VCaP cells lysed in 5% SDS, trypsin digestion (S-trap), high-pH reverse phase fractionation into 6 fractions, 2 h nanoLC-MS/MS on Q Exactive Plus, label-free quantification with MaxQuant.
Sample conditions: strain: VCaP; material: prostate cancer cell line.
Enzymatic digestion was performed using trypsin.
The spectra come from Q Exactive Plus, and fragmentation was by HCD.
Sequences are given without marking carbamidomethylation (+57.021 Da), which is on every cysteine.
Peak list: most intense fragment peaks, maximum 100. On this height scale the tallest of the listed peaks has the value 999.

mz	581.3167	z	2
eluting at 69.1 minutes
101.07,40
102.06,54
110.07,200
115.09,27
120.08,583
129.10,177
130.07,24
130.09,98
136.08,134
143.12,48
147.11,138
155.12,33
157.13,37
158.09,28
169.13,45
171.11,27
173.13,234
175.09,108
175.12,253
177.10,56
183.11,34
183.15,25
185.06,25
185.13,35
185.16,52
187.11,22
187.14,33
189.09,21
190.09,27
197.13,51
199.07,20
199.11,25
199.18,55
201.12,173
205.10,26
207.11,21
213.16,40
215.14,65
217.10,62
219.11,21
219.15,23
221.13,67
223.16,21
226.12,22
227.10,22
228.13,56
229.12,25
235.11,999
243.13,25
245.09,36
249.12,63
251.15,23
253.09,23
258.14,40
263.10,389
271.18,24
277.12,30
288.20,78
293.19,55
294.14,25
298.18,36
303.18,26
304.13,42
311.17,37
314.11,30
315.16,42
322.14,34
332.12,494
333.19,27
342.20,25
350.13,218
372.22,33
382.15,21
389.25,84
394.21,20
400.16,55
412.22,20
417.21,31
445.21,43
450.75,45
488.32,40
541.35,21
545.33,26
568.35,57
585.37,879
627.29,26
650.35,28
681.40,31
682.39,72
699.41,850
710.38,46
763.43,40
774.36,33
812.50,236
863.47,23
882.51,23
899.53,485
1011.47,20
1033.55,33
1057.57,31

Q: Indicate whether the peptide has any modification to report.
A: No modification to report.

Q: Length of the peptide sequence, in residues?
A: 10 residues.

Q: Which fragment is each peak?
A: [(235.11, "a2"), (585.37, "y5"), (699.41, "y6"), (120.08, "imm. F"), (332.12, "b3-H2O"), (899.53, "y8"), (263.10, "b2"), (175.12, "y1"), (812.50, "y7"), (173.13, "SI-CO internal"), (350.13, "b3"), (201.12, "SI internal"), (389.25, "y3"), (288.20, "y2"), (682.39, "y6-NH3"), (215.14, "TL internal"), (568.35, "y5-NH3"), (228.13, "IN internal"), (293.19, "y5++"), (197.13, "PV internal"), (169.13, "PV-CO internal"), (445.21, "b4-H2O"), (315.16, "SIN internal"), (488.32, "y4"), (311.17, "NPV internal"), (245.09, "b2-H2O"), (298.18, "PVT internal"), (183.11, "SI-H2O internal"), (322.14, "a3"), (372.22, "y3-NH3"), (187.14, "TL-CO internal"), (681.40, "y6-H2O"), (158.09, "y1-NH3"), (271.18, "y2-NH3"), (882.51, "y8-NH3"), (412.22, "SINP internal")]

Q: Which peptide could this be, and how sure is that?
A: DFSINPVTLR
Estimated confidence: 99%
Alternatives: none